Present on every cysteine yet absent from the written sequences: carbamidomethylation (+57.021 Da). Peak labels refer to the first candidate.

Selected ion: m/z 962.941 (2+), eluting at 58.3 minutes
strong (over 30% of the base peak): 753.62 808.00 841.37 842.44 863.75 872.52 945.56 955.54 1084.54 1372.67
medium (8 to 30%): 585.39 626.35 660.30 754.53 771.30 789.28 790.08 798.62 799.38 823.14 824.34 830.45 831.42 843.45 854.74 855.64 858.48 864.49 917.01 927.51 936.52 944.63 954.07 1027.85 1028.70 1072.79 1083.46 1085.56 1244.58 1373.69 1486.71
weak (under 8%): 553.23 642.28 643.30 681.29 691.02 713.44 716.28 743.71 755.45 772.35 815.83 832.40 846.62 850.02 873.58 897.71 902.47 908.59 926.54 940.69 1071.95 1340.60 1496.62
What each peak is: 553.23 y4, 681.29 y5 +Q, 841.37 y6 +C, 1083.46 y8 +IE, 1340.60 y10 +QE, 1496.62 y11 +R, 798.62 y12^2 +V, 585.39 b5, 713.44 b6 +Q, 842.44 b7 +E, 955.54 b8 +I, 1084.54 b9 +E, 1244.58 b10 +C, 1372.67 b11 +Q, 1486.71 b12 +N, 808.00 b13^2 +Q, 872.52 b14^2 +E, 824.34 y6-17, 927.51 a8, 954.07 parent-18^2, 843.45 b7 M+1, 1085.56 b9 M+1, 1373.69 b11 M+1
Rank 1: ITDVRQEIECQNQEY, probability 0.99
Mods: only the fixed ones
Calculated monoisotopic mass: 1923.8633 Da
Bonds covered: 12 of 14
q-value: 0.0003
Measured neutral mass: 1923.867 Da

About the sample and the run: The origin of the sample is Homo sapiens. Sample details: method: Orbitrap Fusion Lumos, chymotrypsin digest, CID. Digested with chymotrypsin. Acquired with CID fragmentation. Low-resolution MS/MS; allow 0.5 m/z on fragment masses.